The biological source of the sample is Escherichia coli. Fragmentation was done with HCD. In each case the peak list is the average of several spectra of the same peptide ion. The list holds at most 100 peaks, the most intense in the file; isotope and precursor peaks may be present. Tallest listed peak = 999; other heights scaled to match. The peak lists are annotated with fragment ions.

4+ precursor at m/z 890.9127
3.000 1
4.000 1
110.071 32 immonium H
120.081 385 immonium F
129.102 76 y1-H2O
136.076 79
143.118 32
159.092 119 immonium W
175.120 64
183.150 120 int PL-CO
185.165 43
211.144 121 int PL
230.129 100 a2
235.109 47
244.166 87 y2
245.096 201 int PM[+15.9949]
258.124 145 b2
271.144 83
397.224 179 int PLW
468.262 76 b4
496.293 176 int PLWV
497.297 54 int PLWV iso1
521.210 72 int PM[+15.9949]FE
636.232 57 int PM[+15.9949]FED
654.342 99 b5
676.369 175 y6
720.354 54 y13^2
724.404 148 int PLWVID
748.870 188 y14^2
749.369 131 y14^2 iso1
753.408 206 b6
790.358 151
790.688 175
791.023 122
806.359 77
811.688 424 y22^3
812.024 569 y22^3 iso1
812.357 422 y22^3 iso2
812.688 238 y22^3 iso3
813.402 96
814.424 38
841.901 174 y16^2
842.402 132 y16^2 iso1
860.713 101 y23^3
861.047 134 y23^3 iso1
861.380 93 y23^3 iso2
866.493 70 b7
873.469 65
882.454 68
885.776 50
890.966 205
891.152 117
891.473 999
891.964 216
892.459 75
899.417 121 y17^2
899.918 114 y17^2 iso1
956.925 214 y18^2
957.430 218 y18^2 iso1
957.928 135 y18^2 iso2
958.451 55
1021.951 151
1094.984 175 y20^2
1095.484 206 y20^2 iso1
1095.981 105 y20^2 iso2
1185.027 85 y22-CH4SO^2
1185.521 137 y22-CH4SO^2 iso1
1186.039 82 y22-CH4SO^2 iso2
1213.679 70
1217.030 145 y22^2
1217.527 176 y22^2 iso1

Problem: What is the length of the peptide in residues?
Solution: The peptide is 31 residues long.

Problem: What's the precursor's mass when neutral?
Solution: Result 3559.622 Da; calc: (m/z − 1.00728) × 4.

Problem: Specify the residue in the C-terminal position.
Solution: The residue is lysine (K).

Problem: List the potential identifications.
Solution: WAPLWVIDFPM[+15.9949]FEDDGEGGLTAM[+15.9949]HHPFTSPK
Probability: 98%